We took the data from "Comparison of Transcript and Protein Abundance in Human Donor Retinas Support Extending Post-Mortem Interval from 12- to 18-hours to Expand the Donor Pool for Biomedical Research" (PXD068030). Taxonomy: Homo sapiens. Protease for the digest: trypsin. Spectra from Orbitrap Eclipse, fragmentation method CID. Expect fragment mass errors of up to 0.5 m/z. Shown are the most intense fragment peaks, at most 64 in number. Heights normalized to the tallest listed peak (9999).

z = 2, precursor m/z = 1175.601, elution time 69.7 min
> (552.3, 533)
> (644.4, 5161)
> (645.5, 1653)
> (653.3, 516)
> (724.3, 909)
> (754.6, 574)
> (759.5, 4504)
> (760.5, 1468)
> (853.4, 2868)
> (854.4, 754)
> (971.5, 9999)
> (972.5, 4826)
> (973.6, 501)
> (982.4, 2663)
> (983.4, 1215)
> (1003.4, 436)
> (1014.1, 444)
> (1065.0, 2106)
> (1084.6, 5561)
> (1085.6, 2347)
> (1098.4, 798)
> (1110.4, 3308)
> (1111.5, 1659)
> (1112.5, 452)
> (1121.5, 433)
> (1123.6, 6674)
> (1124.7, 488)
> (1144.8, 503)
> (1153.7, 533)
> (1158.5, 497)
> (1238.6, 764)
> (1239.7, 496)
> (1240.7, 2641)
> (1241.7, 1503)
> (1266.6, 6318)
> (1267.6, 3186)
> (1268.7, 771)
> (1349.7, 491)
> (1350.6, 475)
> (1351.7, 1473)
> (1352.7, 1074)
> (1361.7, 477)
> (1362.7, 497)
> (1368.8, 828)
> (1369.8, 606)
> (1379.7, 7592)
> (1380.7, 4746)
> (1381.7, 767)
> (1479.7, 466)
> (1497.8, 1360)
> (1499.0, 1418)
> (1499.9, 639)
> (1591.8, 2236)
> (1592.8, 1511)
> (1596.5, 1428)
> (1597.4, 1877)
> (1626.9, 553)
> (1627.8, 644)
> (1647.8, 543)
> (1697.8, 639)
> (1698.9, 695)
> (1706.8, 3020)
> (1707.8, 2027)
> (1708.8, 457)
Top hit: [+304.2071]-SC[+57.0215]TAEEQGVLPDDLSGVIR
Probability: 99%
Calculated mass: 2349.1807 Da | Matched intensity: 80% | Bonds covered: 10 of 18 | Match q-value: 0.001 | Species: Homo sapiens | Order not fixed by the main ion series: S1-C2, G8-V9, P11-D12, L14-R19
Interpreted peaks: y9 = 971.5, b10 = 1379.7, b9 = 1266.6, y10 = 1084.6, y6 = 644.4, y9 M+1 = 972.5, b10 M+1 = 1380.7, y7 = 759.5, b7 = 1110.4, b9 M+1 = 1267.6, b13 = 1706.8, b5 = 853.4, b6 = 982.4, y12 = 1240.7, y10 M+1 = 1085.6, b12 = 1591.8, b13 M+1 = 1707.8, b7 M+1 = 1111.5, y6 M+1 = 645.5, b12 M+1 = 1592.8, y12 M+1 = 1241.7, y13-NH3 or a10 = 1351.7, y7 M+1 = 760.5, y14 M+1 = 1499.0, y14 = 1497.8, b6 M+1 = 983.4, b4 = 724.3, y13 = 1368.8, a9 = 1238.6, b5 M+1 = 854.4, y16 M+1 = 1698.9, y15 M+1 = 1627.8, y16 = 1697.8, y13 M+1 = 1369.8, y15 = 1626.9, b2 = 552.3, b3 = 653.3, b10-NH3 = 1362.7, b10-H2O = 1361.7, y14-H2O = 1479.7